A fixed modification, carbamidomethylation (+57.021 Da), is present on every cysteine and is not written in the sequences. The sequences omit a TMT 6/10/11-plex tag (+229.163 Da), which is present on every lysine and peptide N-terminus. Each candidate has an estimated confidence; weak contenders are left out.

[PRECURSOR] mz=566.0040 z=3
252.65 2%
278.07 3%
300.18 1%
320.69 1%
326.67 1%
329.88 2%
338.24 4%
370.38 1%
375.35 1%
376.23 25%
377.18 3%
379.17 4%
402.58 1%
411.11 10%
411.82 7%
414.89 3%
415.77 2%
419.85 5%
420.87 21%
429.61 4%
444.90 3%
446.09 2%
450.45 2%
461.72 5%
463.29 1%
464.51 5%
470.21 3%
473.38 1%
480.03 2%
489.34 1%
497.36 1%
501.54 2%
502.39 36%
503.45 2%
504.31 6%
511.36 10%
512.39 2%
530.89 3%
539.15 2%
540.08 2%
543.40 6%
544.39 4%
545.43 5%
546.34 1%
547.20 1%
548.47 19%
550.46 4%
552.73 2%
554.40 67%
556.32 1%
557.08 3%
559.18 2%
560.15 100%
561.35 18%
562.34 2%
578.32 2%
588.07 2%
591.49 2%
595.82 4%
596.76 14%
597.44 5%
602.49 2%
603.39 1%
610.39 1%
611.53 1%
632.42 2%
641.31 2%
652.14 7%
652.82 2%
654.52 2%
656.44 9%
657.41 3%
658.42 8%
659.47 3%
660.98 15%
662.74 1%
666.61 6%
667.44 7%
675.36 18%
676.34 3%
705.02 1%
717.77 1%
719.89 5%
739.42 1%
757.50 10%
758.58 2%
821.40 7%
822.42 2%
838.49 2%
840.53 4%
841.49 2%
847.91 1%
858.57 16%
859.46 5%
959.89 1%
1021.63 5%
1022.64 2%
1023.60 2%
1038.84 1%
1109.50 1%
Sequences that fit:
1. ISILTTYNGQK | almost certain, 99%
Mods: only the fixed ones; Elemental formula: C71[13C]8H132N16[15N]2O22; Matched intensity: 59%; Precursor neutral mass: 1694.990 Da; Stretches of unproven order: I1-I3
Fragment ions: 252.65 y(2) 2+ | 338.24 y(4) 2+ | 376.23 y(1) | 377.18 y(1) 13C | 419.85 y(5) 2+ | 420.87 b(6)-H2O 2+ | 470.21 y(6) 2+ | 502.39 b(7)-H2O 2+ | 504.31 y(2) | 511.36 b(7) 2+ | 543.40 b(3) | 560.15 prec-H2O 3+ | 561.35 y(3) | 562.34 y(3) 13C | 596.76 b(9) 2+ | 656.44 b(4) | 658.42 y(4)-NH3 | 659.47 y(4)-NH3 13C | 660.98 b(10) 2+ | 675.36 y(4) | 676.34 y(4) 13C | 757.50 b(5) | 758.58 b(5) 13C | 821.40 y(5)-NH3 | 822.42 y(5)-NH3 13C | 840.53 b(6)-H2O | 841.49 b(6)-H2O 13C | 858.57 b(6) | 859.46 b(6) 13C | 1021.63 b(7) | 1022.64 b(7) 13C

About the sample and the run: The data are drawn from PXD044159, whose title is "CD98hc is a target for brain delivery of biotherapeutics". Source species: Homo sapiens. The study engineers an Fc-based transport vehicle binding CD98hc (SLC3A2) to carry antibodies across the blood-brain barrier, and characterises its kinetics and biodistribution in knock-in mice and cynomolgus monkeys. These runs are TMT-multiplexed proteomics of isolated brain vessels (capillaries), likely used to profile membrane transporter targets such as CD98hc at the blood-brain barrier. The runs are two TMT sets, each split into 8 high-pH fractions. Peptides were produced with trypsin as the protease. For these measurements the instrument was Orbitrap Fusion and fragmentation was done by CID. The fragment scans are low resolution (about ±0.5 m/z).